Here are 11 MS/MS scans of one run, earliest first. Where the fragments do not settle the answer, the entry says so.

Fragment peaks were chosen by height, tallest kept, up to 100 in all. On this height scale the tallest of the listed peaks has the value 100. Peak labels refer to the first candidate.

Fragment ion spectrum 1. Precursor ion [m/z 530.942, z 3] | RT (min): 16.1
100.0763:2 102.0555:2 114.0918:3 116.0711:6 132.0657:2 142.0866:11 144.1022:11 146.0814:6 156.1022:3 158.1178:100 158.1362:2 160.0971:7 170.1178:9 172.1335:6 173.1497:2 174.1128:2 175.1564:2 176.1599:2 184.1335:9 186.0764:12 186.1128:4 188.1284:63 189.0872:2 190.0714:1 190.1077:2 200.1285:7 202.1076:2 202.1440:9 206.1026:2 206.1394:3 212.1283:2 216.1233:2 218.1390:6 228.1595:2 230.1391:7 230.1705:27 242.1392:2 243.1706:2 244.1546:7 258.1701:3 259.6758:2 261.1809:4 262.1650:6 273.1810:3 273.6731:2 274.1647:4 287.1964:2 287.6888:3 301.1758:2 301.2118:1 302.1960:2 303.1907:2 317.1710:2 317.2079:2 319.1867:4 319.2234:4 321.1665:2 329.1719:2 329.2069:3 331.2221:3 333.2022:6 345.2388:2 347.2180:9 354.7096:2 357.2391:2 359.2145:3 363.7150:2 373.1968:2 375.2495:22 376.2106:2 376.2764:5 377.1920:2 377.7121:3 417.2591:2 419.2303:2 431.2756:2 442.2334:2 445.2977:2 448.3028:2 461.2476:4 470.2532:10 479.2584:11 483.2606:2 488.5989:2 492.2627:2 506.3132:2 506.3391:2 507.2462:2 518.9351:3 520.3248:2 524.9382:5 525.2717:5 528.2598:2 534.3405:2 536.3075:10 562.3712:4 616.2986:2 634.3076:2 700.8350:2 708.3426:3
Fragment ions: 376.2764 -> y1 | 536.3075 -> y2 | 377.7121 -> b2++ | 442.2334 -> b3++ | 528.2598 -> b5++ | 634.3076 -> y3-NH3 | 524.9382 -> p-H2O+++ | 525.2717 -> p-NH3+++ | 102.0555 -> imm. E | 230.1705 -> intact tag
Interpretation: [+229.1629]-EK[+229.1629]EGDC[+57.0215]K[+229.1629], carrying a calcium ion in place of two protons (+37.947 Da) at an undetermined site
Match confidence: 0.30

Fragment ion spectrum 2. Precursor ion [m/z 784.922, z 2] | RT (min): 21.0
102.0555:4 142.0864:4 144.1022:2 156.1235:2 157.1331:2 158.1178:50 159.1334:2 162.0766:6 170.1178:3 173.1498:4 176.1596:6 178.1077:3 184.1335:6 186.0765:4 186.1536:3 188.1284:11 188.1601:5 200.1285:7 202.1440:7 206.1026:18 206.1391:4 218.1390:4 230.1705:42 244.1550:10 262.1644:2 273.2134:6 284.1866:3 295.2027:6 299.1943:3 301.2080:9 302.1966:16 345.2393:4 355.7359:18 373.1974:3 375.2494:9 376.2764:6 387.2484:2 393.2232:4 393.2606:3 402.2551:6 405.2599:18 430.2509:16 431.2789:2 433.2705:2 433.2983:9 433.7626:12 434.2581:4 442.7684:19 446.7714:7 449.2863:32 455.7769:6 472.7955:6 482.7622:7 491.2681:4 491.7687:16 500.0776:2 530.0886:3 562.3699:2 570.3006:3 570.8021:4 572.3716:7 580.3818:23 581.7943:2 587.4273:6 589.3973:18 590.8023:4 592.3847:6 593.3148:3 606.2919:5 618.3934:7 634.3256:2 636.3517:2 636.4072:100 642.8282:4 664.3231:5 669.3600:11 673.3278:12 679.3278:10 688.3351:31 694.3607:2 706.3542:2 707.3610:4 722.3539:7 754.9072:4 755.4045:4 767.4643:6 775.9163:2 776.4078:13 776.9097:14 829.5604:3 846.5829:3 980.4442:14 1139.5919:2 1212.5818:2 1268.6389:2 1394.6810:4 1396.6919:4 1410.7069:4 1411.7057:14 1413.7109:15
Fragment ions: 376.2764 -> y1 | 433.2983 -> y2 | 589.3973 -> y3 | 1139.5919 -> y7 | 570.3006 -> y7++ | 1268.6389 -> y8 | 301.2080 -> b1 | 430.2509 -> b2 | 593.3148 -> b3 | 722.3539 -> b4 | 980.4442 -> b6 | 572.3716 -> y3-NH3 | 273.2134 -> a1 | 402.2551 -> a2 | 694.3607 -> a4 | 775.9163 -> p-H2O++ | 776.4078 -> p-NH3++ | 102.0555 -> imm. E | 230.1705 -> intact tag | 570.8021 -> y7++ iso1 | 776.9097 -> p-NH3++ iso1
Interpretation: [+229.1629]-AEYEE[+14.0157]DRGK[+229.1629]
Match confidence: 0.30
Runners-up: [+229.1629]-AEYEED[+14.0157]RGK[+229.1629] (prob. 0.10)
The peaks do not settle the modification site.

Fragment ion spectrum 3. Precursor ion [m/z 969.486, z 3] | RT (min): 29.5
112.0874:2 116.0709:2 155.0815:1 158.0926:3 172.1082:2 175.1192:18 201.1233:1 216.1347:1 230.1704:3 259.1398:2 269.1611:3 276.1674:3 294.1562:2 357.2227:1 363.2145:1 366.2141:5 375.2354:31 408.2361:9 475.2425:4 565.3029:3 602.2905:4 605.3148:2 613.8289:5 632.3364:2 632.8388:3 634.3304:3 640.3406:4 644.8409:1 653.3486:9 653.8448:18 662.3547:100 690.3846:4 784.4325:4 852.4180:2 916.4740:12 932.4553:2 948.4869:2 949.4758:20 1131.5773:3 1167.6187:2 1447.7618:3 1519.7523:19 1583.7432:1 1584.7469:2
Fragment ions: 175.1192 -> y1 | 276.1674 -> y2 | 375.2354 -> y3 | 690.3846 -> y6 | 916.4740 -> y8 | 565.3029 -> y10++ | 613.8289 -> y11++ | 662.3547 -> y12++ | 602.2905 -> b6 | 1583.7432 -> b15 | 158.0926 -> y1-NH3 | 259.1398 -> y2-NH3 | 357.2227 -> y3-H2O | 605.3148 -> y11-NH3++ | 653.3486 -> y12-H2O++ | 653.8448 -> y12-NH3++ | 1519.7523 -> b15-CH4SO | 155.0815 -> int(PG) | 201.1233 -> int(VT) | 408.2361 -> int(PPGR) | 634.3304 -> int(PPGRPE) | 112.0874 -> imm. R-NH3
Interpretation: ASEASRPIM[+15.9949]AQNPVDPPGRPEVTDVTR
Match confidence: 0.70
Runners-up: ASEASRP[+15.9949]IMAQNPVDPPGRPEVTDVTR (prob. 0.10); ASEASRPIMAQNP[+15.9949]VDPPGRPEVTDVTR (prob. 0.10)
The peaks do not settle the modification site.

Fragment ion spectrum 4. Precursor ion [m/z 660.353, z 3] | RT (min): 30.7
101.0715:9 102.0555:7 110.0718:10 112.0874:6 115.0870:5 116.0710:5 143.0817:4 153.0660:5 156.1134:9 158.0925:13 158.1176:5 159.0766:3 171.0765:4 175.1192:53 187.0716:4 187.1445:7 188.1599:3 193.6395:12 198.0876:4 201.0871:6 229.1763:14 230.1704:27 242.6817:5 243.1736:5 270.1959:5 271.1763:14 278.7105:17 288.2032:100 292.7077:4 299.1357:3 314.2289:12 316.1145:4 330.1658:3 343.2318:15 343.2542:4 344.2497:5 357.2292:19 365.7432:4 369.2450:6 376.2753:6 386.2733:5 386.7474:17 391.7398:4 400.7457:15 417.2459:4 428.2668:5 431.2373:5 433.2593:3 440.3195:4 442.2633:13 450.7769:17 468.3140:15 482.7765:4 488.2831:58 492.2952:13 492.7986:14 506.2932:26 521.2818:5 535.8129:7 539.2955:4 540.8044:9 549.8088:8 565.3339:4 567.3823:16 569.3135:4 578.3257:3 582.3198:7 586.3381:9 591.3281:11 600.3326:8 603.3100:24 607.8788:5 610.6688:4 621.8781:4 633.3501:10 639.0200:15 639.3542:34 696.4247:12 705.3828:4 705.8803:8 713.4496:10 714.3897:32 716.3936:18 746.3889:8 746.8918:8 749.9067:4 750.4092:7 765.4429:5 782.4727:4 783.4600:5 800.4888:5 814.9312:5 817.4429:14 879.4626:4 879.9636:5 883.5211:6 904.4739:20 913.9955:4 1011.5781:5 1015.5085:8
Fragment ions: 175.1192 -> y1 | 288.2032 -> y2 | 417.2459 -> y3 | 488.2831 -> y4 | 603.3100 -> y5 | 716.3936 -> y6 | 817.4429 -> y7 | 904.4739 -> y8 | 386.2733 -> b1 | 193.6395 -> b1++ | 243.1736 -> b2++ | 292.7077 -> b3++ | 713.4496 -> b4 | 357.2292 -> b4++ | 800.4888 -> b5 | 400.7457 -> b5++ | 746.3889 -> b11++ | 158.0925 -> y1-NH3 | 271.1763 -> y2-NH3 | 1015.5085 -> y9-NH3 | 468.3140 -> b2-NH3 | 567.3823 -> b3-NH3 | 696.4247 -> b4-NH3 | 782.4727 -> b5-H2O | 783.4600 -> b5-NH3 | 391.7398 -> b5-H2O++ | 883.5211 -> b6-CH4SO | 1011.5781 -> b7-CH4SO | 639.0200 -> p-CH4SO+++ | 159.0766 -> int(DA-CO) | 187.0716 -> int(DA) | 201.0871 -> int(AE) | 316.1145 -> int(DAE) | 330.1658 -> int(TLD) | 101.0715 -> imm. Q | 102.0555 -> imm. E | 112.0874 -> imm. R-NH3 | 230.1704 -> intact tag | 639.3542 -> p-CH4SO+++ iso1 | 746.8918 -> b11++ iso1
Interpretation: [+229.1629]-RVVESM[+15.9949]QSTLDAEIR
Match confidence: 0.99

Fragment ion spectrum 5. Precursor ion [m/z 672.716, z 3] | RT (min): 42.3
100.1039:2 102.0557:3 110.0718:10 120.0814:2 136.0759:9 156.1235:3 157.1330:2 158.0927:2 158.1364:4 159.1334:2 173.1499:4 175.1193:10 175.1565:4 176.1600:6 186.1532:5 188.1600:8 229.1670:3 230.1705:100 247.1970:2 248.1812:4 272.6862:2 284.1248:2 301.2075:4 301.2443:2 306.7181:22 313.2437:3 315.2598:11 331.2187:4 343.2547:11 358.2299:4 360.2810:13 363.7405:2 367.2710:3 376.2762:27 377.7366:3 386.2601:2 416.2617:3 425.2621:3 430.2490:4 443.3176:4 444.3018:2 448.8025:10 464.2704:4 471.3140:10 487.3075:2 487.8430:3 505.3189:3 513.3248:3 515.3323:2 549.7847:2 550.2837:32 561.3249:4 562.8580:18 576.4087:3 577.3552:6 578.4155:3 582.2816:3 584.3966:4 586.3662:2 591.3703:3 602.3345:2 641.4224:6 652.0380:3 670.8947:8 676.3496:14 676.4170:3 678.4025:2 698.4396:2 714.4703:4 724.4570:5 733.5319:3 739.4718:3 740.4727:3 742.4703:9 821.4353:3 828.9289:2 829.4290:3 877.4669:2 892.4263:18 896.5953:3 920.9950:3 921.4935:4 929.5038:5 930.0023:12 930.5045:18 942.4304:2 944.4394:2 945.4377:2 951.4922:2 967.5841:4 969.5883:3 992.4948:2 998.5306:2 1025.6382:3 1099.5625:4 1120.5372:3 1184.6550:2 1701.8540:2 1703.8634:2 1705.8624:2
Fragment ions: 376.2762 -> y1 | 733.5319 -> y2 | 367.2710 -> y2++ | 896.5953 -> y3 | 448.8025 -> y3++ | 1025.6382 -> y4 | 513.3248 -> y4++ | 562.8580 -> y5++ | 670.8947 -> y7++ | 343.2547 -> b1 | 561.3249 -> b2 | 676.3496 -> b3 | 892.4263 -> b5 | 1120.5372 -> b7 | 828.9289 -> y9-NH3++ | 315.2598 -> a1 | 102.0557 -> imm. E | 136.0759 -> imm. Y | 230.1705 -> intact tag | 829.4290 -> y9-NH3++ iso1
Interpretation: [+229.1629]-LW[+31.9898]DTDVEYK[+229.1629]K[+229.1629]
Match confidence: 0.90

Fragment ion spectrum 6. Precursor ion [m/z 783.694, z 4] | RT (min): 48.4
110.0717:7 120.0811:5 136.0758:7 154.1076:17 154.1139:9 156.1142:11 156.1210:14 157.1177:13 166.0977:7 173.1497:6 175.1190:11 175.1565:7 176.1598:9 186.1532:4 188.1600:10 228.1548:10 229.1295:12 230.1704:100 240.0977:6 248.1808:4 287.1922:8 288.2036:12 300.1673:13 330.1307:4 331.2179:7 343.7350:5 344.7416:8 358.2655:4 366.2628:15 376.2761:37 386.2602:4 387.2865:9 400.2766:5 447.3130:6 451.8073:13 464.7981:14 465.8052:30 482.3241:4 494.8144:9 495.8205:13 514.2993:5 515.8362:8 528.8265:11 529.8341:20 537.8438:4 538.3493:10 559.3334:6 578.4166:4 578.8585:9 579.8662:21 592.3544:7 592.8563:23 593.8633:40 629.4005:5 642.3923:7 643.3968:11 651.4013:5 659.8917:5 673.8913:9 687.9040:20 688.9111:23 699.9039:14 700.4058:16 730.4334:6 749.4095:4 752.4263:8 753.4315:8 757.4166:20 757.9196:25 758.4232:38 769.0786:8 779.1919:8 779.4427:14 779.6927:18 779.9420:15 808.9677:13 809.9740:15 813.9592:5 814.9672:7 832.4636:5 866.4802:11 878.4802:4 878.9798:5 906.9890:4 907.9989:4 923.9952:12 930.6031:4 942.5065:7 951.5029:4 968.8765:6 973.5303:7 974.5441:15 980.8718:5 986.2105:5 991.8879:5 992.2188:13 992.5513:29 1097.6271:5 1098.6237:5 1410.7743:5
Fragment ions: 376.2761 -> y1 | 288.2036 -> y3+++ | 495.8205 -> y4++ | 688.9111 -> y8++ | 753.4315 -> y9++ | 809.9740 -> y10++ | 968.8765 -> y19+++ | 642.3923 -> b9++ | 699.9039 -> b10++ | 757.4166 -> b11++ | 813.9592 -> b12++ | 878.4802 -> b13++ | 906.9890 -> b14++ | 358.2655 -> y1-H2O | 651.4013 -> y7-H2O++ | 779.1919 -> p-H2O++++ | 779.4427 -> p-NH3++++ | 230.1704 -> intact tag | 700.4058 -> b10++ iso1 | 757.9196 -> b11++ iso1 | 758.4232 -> b11++ iso2 | 779.6927 -> p-NH3++++ iso1 | 779.9420 -> p-NH3++++ iso2 | 878.9798 -> b13++ iso1
Interpretation: INVK[+229.1629]LEQQTDDLEGSLEQEK[+229.1629]K[+229.1629]
Match confidence: 0.35

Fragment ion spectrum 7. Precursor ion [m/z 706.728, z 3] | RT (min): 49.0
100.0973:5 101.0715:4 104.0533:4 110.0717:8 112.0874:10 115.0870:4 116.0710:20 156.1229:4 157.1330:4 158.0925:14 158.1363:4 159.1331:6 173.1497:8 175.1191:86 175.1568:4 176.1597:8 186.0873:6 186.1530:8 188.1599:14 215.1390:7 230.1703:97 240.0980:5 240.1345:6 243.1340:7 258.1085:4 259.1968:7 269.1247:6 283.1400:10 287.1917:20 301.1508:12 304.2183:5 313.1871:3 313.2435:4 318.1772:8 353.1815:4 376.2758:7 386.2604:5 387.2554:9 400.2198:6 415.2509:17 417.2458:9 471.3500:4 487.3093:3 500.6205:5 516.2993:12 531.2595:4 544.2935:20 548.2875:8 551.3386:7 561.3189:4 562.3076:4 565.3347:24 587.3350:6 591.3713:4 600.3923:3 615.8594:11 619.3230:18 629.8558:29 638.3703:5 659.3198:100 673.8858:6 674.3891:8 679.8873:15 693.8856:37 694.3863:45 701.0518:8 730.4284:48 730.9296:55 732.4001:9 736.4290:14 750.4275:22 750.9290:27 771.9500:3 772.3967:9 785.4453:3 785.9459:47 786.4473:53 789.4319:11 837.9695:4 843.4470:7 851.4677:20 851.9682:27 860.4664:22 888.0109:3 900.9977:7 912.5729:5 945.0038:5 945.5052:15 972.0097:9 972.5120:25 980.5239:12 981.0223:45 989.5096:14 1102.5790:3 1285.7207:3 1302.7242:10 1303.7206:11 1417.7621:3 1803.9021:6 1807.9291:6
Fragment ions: -
Interpretation: unassigned

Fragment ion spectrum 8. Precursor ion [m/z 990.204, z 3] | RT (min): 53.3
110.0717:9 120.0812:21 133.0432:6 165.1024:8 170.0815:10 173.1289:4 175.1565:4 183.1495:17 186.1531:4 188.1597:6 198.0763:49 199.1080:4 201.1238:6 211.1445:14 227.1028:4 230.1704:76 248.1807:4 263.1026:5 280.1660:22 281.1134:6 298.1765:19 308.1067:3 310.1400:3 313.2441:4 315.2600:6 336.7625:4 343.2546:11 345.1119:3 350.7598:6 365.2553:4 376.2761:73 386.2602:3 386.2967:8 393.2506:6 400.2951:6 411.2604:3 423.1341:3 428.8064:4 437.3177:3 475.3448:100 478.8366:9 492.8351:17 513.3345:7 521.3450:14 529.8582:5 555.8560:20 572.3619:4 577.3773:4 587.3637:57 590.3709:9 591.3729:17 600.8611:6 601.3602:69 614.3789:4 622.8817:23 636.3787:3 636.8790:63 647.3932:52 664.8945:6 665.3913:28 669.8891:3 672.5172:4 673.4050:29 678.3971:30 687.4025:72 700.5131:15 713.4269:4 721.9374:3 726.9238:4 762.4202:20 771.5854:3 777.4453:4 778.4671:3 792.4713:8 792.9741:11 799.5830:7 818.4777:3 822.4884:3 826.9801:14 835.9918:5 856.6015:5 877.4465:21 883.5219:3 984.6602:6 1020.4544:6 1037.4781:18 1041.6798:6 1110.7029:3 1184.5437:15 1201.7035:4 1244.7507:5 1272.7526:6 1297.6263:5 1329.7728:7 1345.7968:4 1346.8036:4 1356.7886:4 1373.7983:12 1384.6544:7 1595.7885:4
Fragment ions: 376.2761 -> y1 | 475.3448 -> y2 | 590.3709 -> y3 | 647.3932 -> y4 | 762.4202 -> y5 | 877.4465 -> y6 | 1037.4781 -> y7 | 1184.5437 -> y8 | 1297.6263 -> y9 | 1384.6544 -> y10 | 343.2546 -> b1 | 700.5131 -> b2 | 350.7598 -> b2++ | 799.5830 -> b3 | 400.2951 -> b3++ | 856.6015 -> b4 | 428.8064 -> b4++ | 984.6602 -> b5 | 492.8351 -> b5++ | 1041.6798 -> b6 | 521.3450 -> b6++ | 1201.7035 -> b7 | 601.3602 -> b7++ | 1272.7526 -> b8 | 636.8790 -> b8++ | 1373.7983 -> b9 | 687.4025 -> b9++ | 792.4713 -> b11++ | 835.9918 -> b12++ | 572.3619 -> y3-H2O | 1020.4544 -> y7-NH3 | 678.3971 -> b9-H2O++ | 726.9238 -> b10-H2O++ | 826.9801 -> b12-H2O++ | 883.5219 -> b13-H2O++ | 315.2600 -> a1 | 672.5172 -> a2 | 771.5854 -> a3 | 1244.7507 -> a8 | 1345.7968 -> a9 | 173.1289 -> int(LS-CO) | 183.1495 -> int(PL-CO) | 199.1080 -> int(TP) | 201.1238 -> int(LS) | 211.1445 -> int(PL) | 280.1660 -> int(PLS-H2O) | 298.1765 -> int(PLS) | 308.1067 -> int(FC[+57.0215]) | 411.2604 -> int(PLSL) | 423.1341 -> int(FC[+57.0215]D) | 120.0812 -> imm. F | 133.0432 -> imm. C(cam) | 230.1704 -> intact tag | 591.3729 -> y3 iso1 | 792.9741 -> b11++ iso1 | 1346.8036 -> a9 iso1
Interpretation: [+229.1629]-LK[+229.1629]VGQGC[+57.0215]ATPLSLFC[+57.0215]DDGDVK[+229.1629] via the M+1 peak
Match confidence: 0.99

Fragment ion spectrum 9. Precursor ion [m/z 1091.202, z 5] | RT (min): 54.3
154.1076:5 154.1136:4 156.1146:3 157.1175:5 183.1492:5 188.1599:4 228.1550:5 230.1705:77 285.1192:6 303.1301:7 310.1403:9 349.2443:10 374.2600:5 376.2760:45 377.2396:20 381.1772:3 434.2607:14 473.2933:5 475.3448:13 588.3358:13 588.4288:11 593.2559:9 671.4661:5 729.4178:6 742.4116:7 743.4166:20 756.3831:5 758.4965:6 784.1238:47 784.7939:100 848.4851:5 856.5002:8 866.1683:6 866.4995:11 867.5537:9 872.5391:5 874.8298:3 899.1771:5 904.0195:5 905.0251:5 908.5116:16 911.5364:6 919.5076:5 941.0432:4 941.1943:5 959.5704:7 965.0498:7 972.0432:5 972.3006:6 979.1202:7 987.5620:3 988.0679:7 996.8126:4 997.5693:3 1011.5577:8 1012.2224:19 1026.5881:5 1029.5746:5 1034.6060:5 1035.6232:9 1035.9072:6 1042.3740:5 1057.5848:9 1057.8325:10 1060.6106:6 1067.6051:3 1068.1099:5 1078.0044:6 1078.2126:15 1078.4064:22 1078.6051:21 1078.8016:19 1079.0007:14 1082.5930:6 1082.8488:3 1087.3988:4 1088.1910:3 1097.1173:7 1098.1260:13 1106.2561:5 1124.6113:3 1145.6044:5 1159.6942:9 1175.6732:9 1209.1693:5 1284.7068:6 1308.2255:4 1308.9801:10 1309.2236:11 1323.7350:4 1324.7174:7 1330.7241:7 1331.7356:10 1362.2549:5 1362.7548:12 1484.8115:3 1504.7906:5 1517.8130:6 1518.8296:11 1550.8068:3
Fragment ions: 376.2760 -> y1 | 475.3448 -> y2 | 588.4288 -> y3 | 1124.6113 -> y8 | 1067.6051 -> y15++ | 1209.1693 -> y18++ | 377.2396 -> b1 | 434.2607 -> b2 | 588.3358 -> b4 | 743.4166 -> b10++ | 848.4851 -> b12++ | 905.0251 -> b13++ | 784.7939 -> b16+++ | 866.1683 -> b18+++ | 1517.8130 -> b22++ | 1012.2224 -> b22+++ | 1035.9072 -> b23+++ | 671.4661 -> y4-CH4SO | 758.4965 -> y5-CH4SO | 872.5391 -> y6-CH4SO | 919.5076 -> y6-NH3 | 959.5704 -> y7-CH4SO | 1159.6942 -> y9-CH4SO | 349.2443 -> a1 | 1087.3988 -> p-H2O^5 | 285.1192 -> int(TSN-H2O) | 303.1301 -> int(TSN) | 310.1403 -> int(PPD) | 381.1772 -> int(PPDA) | 593.2559 -> int(PPDAPD) | 867.5537 -> int(PLLAK[+229.1629]D) | 230.1705 -> intact tag | 866.4995 -> b18+++ iso1 | 1068.1099 -> y15++ iso1
Interpretation: [+229.1629]-FGPGPPC[+57.0215]VSK[+229.1629]PLLAK[+229.1629]DPFEPPDAPDK[+229.1629]PIVEDVTSNSM[+15.9949]LVK[+229.1629] via the M+1 peak
Match confidence: 0.20
Runners-up: [+229.1629]-FGPGPPC[+57.0215]VSK[+229.1629]PLLAK[+229.1629]DPFEPPDAPDK[+229.1629]PIVEDVTSN[+0.9840]SM[+15.9949]LVK[+229.1629] (prob. 0.15)
Either deamidation, or the instrument picked a heavier isotope.

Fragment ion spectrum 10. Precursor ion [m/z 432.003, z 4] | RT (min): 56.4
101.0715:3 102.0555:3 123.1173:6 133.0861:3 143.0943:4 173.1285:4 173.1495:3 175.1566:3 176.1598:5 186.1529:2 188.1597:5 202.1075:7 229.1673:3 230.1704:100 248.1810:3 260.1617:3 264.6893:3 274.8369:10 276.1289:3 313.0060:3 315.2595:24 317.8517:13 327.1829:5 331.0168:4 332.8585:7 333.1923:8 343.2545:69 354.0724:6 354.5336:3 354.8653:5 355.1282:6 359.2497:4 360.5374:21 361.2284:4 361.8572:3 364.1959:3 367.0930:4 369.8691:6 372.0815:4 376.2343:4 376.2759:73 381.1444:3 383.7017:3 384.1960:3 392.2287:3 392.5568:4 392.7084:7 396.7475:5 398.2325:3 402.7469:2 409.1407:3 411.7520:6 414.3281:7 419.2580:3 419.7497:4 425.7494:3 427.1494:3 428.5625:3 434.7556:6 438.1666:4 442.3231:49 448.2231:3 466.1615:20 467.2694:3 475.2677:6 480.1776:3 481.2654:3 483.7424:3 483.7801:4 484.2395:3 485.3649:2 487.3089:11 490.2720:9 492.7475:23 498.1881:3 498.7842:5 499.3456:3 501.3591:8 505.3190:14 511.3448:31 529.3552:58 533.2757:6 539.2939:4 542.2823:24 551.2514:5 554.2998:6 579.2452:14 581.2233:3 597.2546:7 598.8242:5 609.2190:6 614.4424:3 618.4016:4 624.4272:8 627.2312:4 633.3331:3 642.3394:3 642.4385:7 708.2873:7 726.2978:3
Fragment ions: 376.2759 -> y1 | 505.3190 -> y2 | 618.4016 -> y3 | 492.7475 -> y6++ | 542.2823 -> y7++ | 598.8242 -> y8++ | 642.3394 -> y9++ | 343.2545 -> b1 | 442.3231 -> b2 | 529.3552 -> b3 | 642.4385 -> b4 | 359.2497 -> y1-NH3 | 487.3089 -> y2-H2O | 448.2231 -> y5-H2O++ | 483.7424 -> y6-H2O++ | 484.2395 -> y6-NH3++ | 533.2757 -> y7-H2O++ | 633.3331 -> y9-H2O++ | 511.3448 -> b3-H2O | 624.4272 -> b4-H2O | 315.2595 -> a1 | 414.3281 -> a2 | 501.3591 -> a3 | 614.4424 -> a4 | 367.0930 -> int(AE[+37.9469]Q) | 409.1407 -> int(E[+37.9469]QL) | 466.1615 -> int(VAE[+37.9469]Q) | 480.1776 -> int(AE[+37.9469]QL) | 101.0715 -> imm. Q | 102.0555 -> imm. E | 230.1704 -> intact tag
Interpretation: [+229.1629]-LVSIVAEQLEK[+229.1629], carrying a calcium ion in place of two protons (+37.947 Da) at an undetermined site
Match confidence: 0.90

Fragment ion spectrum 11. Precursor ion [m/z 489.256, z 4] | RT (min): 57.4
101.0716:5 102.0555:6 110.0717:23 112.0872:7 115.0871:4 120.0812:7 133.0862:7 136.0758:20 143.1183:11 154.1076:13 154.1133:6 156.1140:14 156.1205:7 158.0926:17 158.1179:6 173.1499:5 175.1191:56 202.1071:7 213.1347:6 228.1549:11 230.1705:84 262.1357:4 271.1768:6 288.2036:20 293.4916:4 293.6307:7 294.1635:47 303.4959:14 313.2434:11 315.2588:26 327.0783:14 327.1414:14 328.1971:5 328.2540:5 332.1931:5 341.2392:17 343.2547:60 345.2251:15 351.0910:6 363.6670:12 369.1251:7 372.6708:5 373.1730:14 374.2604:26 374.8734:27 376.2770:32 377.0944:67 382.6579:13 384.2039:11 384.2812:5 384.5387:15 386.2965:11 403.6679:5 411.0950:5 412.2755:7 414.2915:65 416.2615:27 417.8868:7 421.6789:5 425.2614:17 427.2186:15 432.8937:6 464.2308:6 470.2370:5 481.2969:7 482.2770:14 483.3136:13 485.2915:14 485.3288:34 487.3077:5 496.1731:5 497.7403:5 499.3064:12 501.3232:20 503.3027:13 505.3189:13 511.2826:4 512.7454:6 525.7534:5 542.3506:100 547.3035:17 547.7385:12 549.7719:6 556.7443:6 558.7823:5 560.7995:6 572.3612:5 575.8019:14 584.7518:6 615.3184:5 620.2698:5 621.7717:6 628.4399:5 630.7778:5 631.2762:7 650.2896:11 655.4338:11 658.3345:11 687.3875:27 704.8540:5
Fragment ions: 175.1191 -> y1 | 288.2036 -> y2 | 345.2251 -> y3 | 416.2615 -> y4 | 547.3035 -> y5 | 421.6789 -> y7++ | 650.2896 -> y12++ | 343.2547 -> b1 | 414.2915 -> b2 | 485.3288 -> b3 | 542.3506 -> b4 | 655.4338 -> b5 | 158.0926 -> y1-NH3 | 271.1768 -> y2-NH3 | 328.1971 -> y3-NH3 | 658.3345 -> y6-NH3 | 315.2588 -> a1 | 386.2965 -> a2 | 101.0716 -> imm. Q | 102.0555 -> imm. E | 112.0872 -> imm. R-NH3 | 230.1705 -> intact tag
Interpretation: [+229.1629]-LAAGLAGSLEEQMAGLR plus a potassium ion in place of a proton (+37.956 Da), site not determined
Match confidence: 0.90

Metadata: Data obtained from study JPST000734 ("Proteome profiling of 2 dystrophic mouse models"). Source organism: Mus musculus. Recorded for this sample: strain: C57BL/6 background; material: tibialis anterior muscle; health: mixed: healthy and Duchenne muscular dystrophy models; time: 16 weeks of age; multiplexed genotypes: wild type, mdx, mdx52 (3 mice each); fraction: IEF fraction 60. Digestion protease: trypsin. The mass spectrometer used was Q Exactive, with HCD as the fragmentation method.